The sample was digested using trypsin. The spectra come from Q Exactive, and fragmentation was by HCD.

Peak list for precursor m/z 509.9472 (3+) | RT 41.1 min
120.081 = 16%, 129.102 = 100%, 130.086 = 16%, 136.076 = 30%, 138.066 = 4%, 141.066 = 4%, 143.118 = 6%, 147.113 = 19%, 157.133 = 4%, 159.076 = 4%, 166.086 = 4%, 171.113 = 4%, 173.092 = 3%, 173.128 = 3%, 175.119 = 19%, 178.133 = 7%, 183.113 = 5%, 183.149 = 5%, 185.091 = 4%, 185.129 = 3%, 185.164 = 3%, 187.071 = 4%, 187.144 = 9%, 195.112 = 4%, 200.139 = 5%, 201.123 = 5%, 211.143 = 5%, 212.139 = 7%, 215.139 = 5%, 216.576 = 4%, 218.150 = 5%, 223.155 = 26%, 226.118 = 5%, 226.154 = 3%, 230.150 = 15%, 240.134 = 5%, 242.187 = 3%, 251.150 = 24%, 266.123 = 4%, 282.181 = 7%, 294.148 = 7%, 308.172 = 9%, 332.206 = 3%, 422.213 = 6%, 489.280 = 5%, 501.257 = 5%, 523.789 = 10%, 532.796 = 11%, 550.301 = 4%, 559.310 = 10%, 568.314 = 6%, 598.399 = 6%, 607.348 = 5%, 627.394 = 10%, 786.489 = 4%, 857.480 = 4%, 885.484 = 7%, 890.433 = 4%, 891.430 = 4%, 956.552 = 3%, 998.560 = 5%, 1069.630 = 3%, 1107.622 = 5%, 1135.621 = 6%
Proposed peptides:
1) HLVLRGETASAVM[+15.9949]K [90%]
Monoisotopic mass: 1526.8239 Da
Precursor mass error: -2.7 ppm
Share of listed intensity explained: 48%
Bond coverage: 6 of 13
Peak assignments: 147.11 = y1, 294.15 = y2, 251.15 = b2, 489.28 = b9 2+, 532.80 = b10 2+, 1135.62 = b11, 568.31 = b11 2+, 129.10 = y1-H2O, 130.09 = y1-NH3, 230.15 = y2-CH4SO, 891.43 = y9-H2O, 332.21 = b3-H2O, 523.79 = b10-H2O 2+, 559.31 = b11-H2O 2+, 223.16 = a2, 1107.62 = a11